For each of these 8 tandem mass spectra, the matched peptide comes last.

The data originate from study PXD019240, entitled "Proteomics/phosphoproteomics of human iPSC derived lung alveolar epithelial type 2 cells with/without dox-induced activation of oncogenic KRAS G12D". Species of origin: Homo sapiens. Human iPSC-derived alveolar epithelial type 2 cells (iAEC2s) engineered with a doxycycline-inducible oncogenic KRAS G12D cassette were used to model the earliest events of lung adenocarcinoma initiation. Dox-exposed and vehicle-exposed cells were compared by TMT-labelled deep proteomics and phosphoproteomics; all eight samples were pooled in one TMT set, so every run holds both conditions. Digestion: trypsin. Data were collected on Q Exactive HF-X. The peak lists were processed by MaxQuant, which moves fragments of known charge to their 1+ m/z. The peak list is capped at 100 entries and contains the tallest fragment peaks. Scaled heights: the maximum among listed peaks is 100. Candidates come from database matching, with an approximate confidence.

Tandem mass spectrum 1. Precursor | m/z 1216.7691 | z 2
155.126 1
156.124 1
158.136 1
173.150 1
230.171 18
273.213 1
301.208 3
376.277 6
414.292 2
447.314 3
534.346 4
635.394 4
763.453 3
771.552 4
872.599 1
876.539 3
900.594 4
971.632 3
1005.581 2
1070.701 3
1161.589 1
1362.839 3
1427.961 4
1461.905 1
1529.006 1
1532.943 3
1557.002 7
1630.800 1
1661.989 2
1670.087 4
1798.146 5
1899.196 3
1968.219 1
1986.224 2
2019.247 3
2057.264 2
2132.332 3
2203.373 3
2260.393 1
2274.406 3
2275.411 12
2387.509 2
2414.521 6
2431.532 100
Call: [TMT6plex]-ALK[TMT6plex]EAVK[TMT6plex]EIQTSAK[TMT6plex] (prob. 0.99)
PTMs: a TMT 6/10/11-plex tag on the N-terminus, a TMT 6/10/11-plex tag on K3, a TMT 6/10/11-plex tag on K7 and a TMT 6/10/11-plex tag on K14 | Intensity explained: 44% | Residues the ladder does not order: none
Ion assignments: 376.277 -> y1 +K[TMT6plex]; 447.314 -> y2 +A; 534.346 -> y3 +S; 635.394 -> y4 +T; 763.453 -> y5 +Q; 876.539 -> y6 +I; 1005.581 -> y7 +E; 1362.839 -> y8 +K[TMT6plex]; 1461.905 -> y9 +V; 1532.943 -> y10 +A; 1661.989 -> y11 +E; 2019.247 -> y12 +K[TMT6plex]; 2132.332 -> y13 +L; 301.208 -> b1 +[TMT6plex]-A; 414.292 -> b2 +L; 771.552 -> b3 +K[TMT6plex]; 900.594 -> b4 +E; 971.632 -> b5 +A; 1070.701 -> b6 +V; 1427.961 -> b7 +K[TMT6plex]; 1557.002 -> b8 +E; 1670.087 -> b9 +I; 1798.146 -> b10 +Q; 1899.196 -> b11 +T; 1986.224 -> b12 +S; 2057.264 -> b13 +A; 1968.219 -> b12-H2O; 273.213 -> a1; 872.599 -> a4; 1529.006 -> a8; 230.171 -> tag ion

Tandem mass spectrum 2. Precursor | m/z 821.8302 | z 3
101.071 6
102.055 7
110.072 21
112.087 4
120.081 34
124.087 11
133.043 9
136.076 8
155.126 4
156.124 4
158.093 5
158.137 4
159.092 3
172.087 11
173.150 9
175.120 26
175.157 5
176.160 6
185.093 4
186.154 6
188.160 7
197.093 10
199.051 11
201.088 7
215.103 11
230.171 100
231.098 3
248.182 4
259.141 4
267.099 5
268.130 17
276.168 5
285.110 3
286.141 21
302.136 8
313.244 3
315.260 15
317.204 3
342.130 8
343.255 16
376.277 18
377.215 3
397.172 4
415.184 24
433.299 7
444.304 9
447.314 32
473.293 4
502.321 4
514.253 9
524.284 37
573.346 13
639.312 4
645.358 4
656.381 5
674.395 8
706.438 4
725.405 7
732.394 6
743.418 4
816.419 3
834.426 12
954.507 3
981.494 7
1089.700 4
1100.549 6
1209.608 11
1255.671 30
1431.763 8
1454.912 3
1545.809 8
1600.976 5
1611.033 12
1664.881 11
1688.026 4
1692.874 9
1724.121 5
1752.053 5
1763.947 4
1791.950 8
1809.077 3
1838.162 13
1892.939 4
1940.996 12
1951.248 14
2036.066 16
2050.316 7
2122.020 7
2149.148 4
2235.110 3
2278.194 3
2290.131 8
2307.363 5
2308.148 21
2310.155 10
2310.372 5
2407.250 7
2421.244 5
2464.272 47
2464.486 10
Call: [Acetyl]-ATAEVLNIGK[TMT6plex]K[TMT6plex]LYEGK[TMT6plex] (prob. 0.90)
PTMs: acetylation on the N-terminus, a TMT 6/10/11-plex tag on K10, a TMT 6/10/11-plex tag on K11 and a TMT 6/10/11-plex tag on K16 | Intensity explained: 24% | Residues the ladder does not order: A1-T2, L6-L12, Y13-E14
Ion assignments: 376.277 -> y1 +K[TMT6plex]; 433.299 -> y2 +G; 725.405 -> y4 +YE; 215.103 -> b2 +[Acetyl]-AT; 286.141 -> b3 +A; 415.184 -> b4 +E; 514.253 -> b5 +V; 197.093 -> b2-H2O; 268.130 -> b3-H2O; 397.172 -> b4-H2O; 102.055 -> imm E; 136.076 -> imm Y; 230.171 -> tag ion

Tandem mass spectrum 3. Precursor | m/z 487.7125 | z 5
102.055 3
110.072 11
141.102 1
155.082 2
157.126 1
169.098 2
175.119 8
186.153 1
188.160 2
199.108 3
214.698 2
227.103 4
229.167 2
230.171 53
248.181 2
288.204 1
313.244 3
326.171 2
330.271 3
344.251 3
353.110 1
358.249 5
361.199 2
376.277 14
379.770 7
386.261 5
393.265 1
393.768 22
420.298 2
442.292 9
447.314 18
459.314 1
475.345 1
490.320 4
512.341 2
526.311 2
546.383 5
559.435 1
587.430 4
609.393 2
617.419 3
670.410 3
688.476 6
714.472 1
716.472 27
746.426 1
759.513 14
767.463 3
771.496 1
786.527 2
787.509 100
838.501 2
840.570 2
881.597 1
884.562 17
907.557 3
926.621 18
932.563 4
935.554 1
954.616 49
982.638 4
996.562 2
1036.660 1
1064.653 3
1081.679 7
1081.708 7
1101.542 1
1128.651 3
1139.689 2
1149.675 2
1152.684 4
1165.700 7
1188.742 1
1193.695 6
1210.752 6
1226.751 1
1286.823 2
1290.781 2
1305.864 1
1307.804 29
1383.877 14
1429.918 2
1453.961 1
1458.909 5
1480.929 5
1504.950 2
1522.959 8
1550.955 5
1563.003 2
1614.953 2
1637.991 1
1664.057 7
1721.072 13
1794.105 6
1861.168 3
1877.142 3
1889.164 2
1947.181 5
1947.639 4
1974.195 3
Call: [TMT6plex]-K[TMT6plex]GAAPAPPGK[TMT6plex]TGPAVAK[TMT6plex] (prob. 0.99)
PTMs: a TMT 6/10/11-plex tag on the N-terminus, a TMT 6/10/11-plex tag on K1, a TMT 6/10/11-plex tag on K10 and a TMT 6/10/11-plex tag on K17 | Intensity explained: 40% | Residues the ladder does not order: G2-A3, G9-K10
Ion assignments: 376.277 -> y1 +K[TMT6plex]; 447.314 -> y2 +A; 546.383 -> y3 +V; 617.419 -> y4 +A; 714.472 -> y5 +P; 771.496 -> y6 +G; 1286.823 -> y9 +GK[TMT6plex]T; 1383.877 -> y10 +P; 1480.929 -> y11 +P; 587.430 -> b1 +[TMT6plex]-K[TMT6plex]; 358.249 -> b3++ +GA; 786.527 -> b4 +A; 393.768 -> b4++; 442.292 -> b5++ +P; 954.616 -> b6 +A; 1563.003 -> b10; 1664.057 -> b11 +T; 1721.072 -> b12 +G; 1889.164 -> b14 +PA; 559.435 -> a1; 926.621 -> a6; 1861.168 -> a14; 609.393 -> precursor++++; 512.341 -> PGK[TMT6plex] internal; 670.410 -> PGK[TMT6plex]TG internal; 767.463 -> PPGK[TMT6plex]TG internal; 230.171 -> tag ion

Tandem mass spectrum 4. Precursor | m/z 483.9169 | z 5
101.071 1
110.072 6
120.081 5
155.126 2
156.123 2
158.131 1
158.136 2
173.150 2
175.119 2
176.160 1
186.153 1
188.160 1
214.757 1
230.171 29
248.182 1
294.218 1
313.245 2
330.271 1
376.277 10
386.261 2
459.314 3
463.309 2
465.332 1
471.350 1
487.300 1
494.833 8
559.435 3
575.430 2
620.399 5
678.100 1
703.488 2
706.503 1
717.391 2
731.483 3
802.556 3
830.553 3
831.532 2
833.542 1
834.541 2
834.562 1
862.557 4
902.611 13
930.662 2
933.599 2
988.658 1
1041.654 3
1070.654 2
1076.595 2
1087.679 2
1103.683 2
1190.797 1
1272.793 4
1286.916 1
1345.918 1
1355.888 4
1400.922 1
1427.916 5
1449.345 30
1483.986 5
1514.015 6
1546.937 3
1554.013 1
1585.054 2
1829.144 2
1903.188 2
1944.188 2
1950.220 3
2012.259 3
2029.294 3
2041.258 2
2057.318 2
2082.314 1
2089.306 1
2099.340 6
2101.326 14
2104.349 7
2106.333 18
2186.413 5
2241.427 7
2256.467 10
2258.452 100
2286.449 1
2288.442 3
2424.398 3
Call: [TMT6plex]-K[TMT6plex]FQAHK[TMT6plex]PAK[TMT6plex]SK[TMT6plex] (prob. 0.90)
PTMs: a TMT 6/10/11-plex tag on the N-terminus, a TMT 6/10/11-plex tag on K1, a TMT 6/10/11-plex tag on K6, a TMT 6/10/11-plex tag on K9 and a TMT 6/10/11-plex tag on K11 | Intensity explained: 21% | Residues the ladder does not order: F2-Q3, P7-K9
Ion assignments: 376.277 -> y1 +K[TMT6plex]; 463.309 -> y2 +S; 988.658 -> y5 +PAK[TMT6plex]; 494.833 -> y5++; 1345.918 -> y6 +K[TMT6plex]; 1554.013 -> y8 +AH; 1829.144 -> y10 +FQ; 294.218 -> b1++ +[TMT6plex]-K[TMT6plex]; 862.557 -> b3 +FQ; 933.599 -> b4 +A; 1070.654 -> b5 +H; 1427.916 -> b6 +K[TMT6plex]; 802.556 -> y3-H2O; 559.435 -> a1; 706.503 -> a2; 834.562 -> a3; 101.071 -> imm Q; 110.072 -> imm H; 120.081 -> imm F; 230.171 -> tag ion

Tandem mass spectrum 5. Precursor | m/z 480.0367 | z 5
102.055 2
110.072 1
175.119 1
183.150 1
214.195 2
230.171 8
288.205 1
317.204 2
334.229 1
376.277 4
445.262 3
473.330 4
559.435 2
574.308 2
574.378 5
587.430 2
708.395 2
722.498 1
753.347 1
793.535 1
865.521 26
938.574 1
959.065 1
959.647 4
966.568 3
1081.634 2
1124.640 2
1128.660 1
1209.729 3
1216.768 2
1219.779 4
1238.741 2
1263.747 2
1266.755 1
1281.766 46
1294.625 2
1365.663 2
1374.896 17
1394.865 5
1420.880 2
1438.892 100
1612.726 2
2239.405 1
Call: [TMT6plex]-SQEPLSC[Carbamidomethyl]AFTHRPC[Carbamidomethyl]SHPR (prob. 0.90)
PTMs: a TMT 6/10/11-plex tag on the N-terminus, carbamidomethylation on C7 and carbamidomethylation on C14 | Intensity explained: 10% | Residues the ladder does not order: P4-L5, S6-C7, F9-R12, P13-P17
Ion assignments: 175.119 -> y1 +R; 753.347 -> y6; 1294.625 -> y10; 1365.663 -> y11 +A; 1612.726 -> y13 +SC[Carbamidomethyl]; 317.204 -> b1 +[TMT6plex]-S; 445.262 -> b2 +Q; 574.308 -> b3 +E; 102.055 -> imm E; 110.072 -> imm H; 230.171 -> tag ion

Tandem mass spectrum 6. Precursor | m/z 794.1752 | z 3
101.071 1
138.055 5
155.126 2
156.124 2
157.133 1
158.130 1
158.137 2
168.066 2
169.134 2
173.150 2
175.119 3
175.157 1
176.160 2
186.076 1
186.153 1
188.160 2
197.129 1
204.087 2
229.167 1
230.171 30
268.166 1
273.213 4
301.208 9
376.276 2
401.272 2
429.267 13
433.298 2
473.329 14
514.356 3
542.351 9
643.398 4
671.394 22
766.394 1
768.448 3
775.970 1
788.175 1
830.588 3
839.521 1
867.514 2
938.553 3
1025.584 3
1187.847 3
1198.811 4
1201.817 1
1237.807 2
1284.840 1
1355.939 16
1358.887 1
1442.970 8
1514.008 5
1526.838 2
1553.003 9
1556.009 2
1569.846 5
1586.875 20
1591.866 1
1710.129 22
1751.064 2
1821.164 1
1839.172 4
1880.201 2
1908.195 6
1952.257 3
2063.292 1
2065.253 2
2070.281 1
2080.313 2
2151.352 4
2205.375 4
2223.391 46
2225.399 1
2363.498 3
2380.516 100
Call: [TMT6plex]-AQLEPVASPAK[TMT6plex]K[TMT6plex]PK[TMT6plex] (prob. 0.99)
PTMs: a TMT 6/10/11-plex tag on the N-terminus, a TMT 6/10/11-plex tag on K11, a TMT 6/10/11-plex tag on K12 and a TMT 6/10/11-plex tag on K14 | Intensity explained: 67% | Residues the ladder does not order: P9-A10
Ion assignments: 376.276 -> y1 +K[TMT6plex]; 473.329 -> y2 +P; 830.588 -> y3 +K[TMT6plex]; 1187.847 -> y4 +K[TMT6plex]; 1355.939 -> y6 +PA; 1442.970 -> y7 +S; 1514.008 -> y8 +A; 1710.129 -> y10 +PV; 1839.172 -> y11 +E; 1952.257 -> y12 +L; 2080.313 -> y13 +Q; 301.208 -> b1 +[TMT6plex]-A; 429.267 -> b2 +Q; 542.351 -> b3 +L; 671.394 -> b4 +E; 768.448 -> b5 +P; 867.514 -> b6 +V; 938.553 -> b7 +A; 1025.584 -> b8 +S; 775.970 -> b11++ +PAK[TMT6plex]; 1908.195 -> b12 +K[TMT6plex]; 1821.164 -> y11-H2O; 2063.292 -> y13-NH3; 273.213 -> a1; 401.272 -> a2; 514.356 -> a3; 643.398 -> a4; 839.521 -> a6; 1880.201 -> a12; 788.175 -> precursor-H2O+++; 2380.516 -> precursor; 268.166 -> PVA internal; 101.071 -> imm Q; 230.171 -> tag ion

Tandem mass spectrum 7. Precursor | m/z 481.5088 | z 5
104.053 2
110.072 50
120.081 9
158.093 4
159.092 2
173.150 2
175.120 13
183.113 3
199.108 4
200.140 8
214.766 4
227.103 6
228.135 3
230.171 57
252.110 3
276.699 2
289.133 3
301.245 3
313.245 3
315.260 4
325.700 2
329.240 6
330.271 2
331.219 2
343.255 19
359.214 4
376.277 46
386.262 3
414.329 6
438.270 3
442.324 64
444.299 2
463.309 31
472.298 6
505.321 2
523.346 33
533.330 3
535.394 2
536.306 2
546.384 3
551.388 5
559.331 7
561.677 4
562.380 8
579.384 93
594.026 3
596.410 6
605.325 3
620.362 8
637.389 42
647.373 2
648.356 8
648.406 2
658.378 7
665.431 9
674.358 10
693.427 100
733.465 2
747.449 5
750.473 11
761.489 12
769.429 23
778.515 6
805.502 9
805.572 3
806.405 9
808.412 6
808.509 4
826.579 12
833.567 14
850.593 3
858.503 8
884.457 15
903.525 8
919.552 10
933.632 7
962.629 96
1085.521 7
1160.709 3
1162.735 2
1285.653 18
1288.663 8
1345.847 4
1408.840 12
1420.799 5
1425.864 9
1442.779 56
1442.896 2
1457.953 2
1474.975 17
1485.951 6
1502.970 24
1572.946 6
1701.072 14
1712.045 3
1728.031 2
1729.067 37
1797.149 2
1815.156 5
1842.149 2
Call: [TMT6plex]-VFK[TMT6plex]QPSK[TMT6plex]PEIVSK[TMT6plex] (prob. 0.99)
PTMs: a TMT 6/10/11-plex tag on the N-terminus, a TMT 6/10/11-plex tag on K3, a TMT 6/10/11-plex tag on K7 and a TMT 6/10/11-plex tag on K13 | Intensity explained: 23% | Residues the ladder does not order: F2-K3, S6-K7, P8-E9
Ion assignments: 376.277 -> y1 +K[TMT6plex]; 463.309 -> y2 +S; 562.380 -> y3 +V; 1345.847 -> y8; 1442.896 -> y9 +P; 329.240 -> b1 +[TMT6plex]-V; 833.567 -> b3 +FK[TMT6plex]; 1502.970 -> b7; 1729.067 -> b9 +PE; 1842.149 -> b10 +I; 1425.864 -> y9-NH3; 1485.951 -> b7-NH3; 1712.045 -> b9-NH3; 301.245 -> a1; 805.572 -> a3; 1474.975 -> a7; 1701.072 -> a9; 120.081 -> imm F; 230.171 -> tag ion

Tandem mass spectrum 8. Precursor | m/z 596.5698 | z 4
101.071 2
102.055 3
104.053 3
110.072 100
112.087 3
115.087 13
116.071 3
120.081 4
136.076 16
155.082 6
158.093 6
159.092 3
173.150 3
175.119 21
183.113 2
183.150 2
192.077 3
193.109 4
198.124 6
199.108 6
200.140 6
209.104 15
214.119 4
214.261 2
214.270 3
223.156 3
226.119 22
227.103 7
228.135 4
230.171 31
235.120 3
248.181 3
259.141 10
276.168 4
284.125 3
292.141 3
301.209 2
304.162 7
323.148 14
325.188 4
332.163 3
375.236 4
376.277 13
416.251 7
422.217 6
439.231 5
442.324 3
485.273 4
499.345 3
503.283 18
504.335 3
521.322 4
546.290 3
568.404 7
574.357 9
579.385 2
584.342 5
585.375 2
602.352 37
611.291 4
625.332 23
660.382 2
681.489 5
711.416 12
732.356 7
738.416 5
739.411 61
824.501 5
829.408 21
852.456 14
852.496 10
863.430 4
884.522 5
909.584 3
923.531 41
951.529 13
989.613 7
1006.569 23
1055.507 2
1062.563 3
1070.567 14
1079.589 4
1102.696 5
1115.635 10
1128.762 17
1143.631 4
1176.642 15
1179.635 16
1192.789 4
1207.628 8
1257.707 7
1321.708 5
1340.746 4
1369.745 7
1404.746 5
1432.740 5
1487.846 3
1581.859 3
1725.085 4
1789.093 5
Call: [TMT6plex]-WSVHIAM[Oxidation]HPQVNIYSVTR (prob. 0.99)
PTMs: a TMT 6/10/11-plex tag on the N-terminus and oxidation on M7 | Intensity explained: 69% | Residues the ladder does not order: Y14-S15
Ion assignments: 175.119 -> y1 +R; 276.168 -> y2 +T; 375.236 -> y3 +V; 625.332 -> y5 +YS; 738.416 -> y6 +I; 852.456 -> y7 +N; 951.529 -> y8 +V; 1079.589 -> y9 +Q; 1176.642 -> y10 +P; 416.251 -> b1 +[TMT6plex]-W; 503.283 -> b2 +S; 602.352 -> b3 +V; 739.411 -> b4 +H; 852.496 -> b5 +I; 923.531 -> b6 +A; 1070.567 -> b7 +M[Oxidation]; 1207.628 -> b8 +H; 1432.740 -> b10 +PQ; 158.093 -> y1-NH3; 259.141 -> y2-NH3; 304.162 -> y5-H2O++; 1062.563 -> y9-NH3; 485.273 -> b2-H2O; 584.342 -> b3-H2O; 1006.569 -> b7-CH4SO; 1143.631 -> b8-CH4SO; 1581.859 -> b12-CH4SO; 574.357 -> a3; 711.416 -> a4; 824.501 -> a5; 1179.635 -> a8; 1404.746 -> a10; 198.124 -> PQ-CO internal; 200.140 -> QV-CO internal; 214.119 -> VN internal; 226.119 -> PQ internal; 228.135 -> QV internal; 235.120 -> HP internal; 325.188 -> PQV internal; 332.163 -> IAM[Oxidation] internal; 439.231 -> PQVN internal; 101.071 -> imm Q; 104.053 -> imm M; 110.072 -> imm H; 112.087 -> imm R-NH3; 136.076 -> imm Y; 159.092 -> imm W; 230.171 -> tag ion